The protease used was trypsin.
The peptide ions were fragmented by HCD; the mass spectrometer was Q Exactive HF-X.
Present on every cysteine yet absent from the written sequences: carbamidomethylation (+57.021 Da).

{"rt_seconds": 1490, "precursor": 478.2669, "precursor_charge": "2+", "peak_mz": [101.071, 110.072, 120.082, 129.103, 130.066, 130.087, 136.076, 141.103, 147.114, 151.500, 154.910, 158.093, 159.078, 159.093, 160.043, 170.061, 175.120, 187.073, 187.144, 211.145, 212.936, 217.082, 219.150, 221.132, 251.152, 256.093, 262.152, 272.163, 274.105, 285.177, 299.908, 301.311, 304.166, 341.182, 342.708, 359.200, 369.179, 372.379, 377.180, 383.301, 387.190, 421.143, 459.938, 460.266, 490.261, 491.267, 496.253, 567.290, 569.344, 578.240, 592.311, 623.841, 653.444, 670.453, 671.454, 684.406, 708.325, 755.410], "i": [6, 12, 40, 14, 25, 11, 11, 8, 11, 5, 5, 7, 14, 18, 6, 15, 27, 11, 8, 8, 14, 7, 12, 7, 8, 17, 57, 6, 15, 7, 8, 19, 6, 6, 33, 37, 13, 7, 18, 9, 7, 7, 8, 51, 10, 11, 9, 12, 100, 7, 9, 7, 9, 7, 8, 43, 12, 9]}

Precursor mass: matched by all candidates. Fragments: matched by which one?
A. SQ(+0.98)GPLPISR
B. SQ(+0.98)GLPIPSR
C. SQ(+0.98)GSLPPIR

The answer is B, SQ(+0.98)GLPIPSR. b and y ions matched to peaks: 4 for A, 7 for B and 3 for C.

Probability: 98%
Peak labels:
ion	m/z
y1-NH3	158.093
y1	175.120
b2	217.082
b3-H2O	256.093
y2	262.152
b3	274.105
y5++	285.177
b4-H2O	369.179
b4	387.190
y5	569.344